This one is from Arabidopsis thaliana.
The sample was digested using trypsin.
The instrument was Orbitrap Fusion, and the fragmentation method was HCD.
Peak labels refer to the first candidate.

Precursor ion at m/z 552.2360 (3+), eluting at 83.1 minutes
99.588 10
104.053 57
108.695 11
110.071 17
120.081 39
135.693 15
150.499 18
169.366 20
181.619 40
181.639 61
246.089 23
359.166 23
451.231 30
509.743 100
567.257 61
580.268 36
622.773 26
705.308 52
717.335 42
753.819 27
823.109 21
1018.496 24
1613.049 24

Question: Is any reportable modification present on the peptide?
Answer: No, none to report.

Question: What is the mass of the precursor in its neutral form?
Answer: With 1.00728 as the proton mass, (m/z − 1.00728) × 3 = 1653.686 Da.

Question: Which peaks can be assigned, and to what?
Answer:
  451.231 y3+
  580.268 y4+
  717.335 y5+
  359.166 y5++
  509.743 y8++
  567.257 y9++
  705.308 y11++
  246.089 b2+
  622.773 y10-H2O++
  753.819 y12-NH3++
  104.053 Imm-M
  110.071 Imm-H
  120.081 Imm-F

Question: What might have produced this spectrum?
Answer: MNFEDGPFHEFER
Certainty: 99%

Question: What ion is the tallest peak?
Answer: m/z 509.743 = y8++; the last 8 residues (GPFHEFER), charge 2+.

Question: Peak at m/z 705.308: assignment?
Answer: m/z 705.308 corresponds to y11++, i.e. the last 11 residues (FEDGPFHEFER), charge 2+.

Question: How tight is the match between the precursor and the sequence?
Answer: Using the theoretical m/z of 552.2367, one obtains an error of -1.2 ppm.

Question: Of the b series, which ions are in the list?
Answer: b2.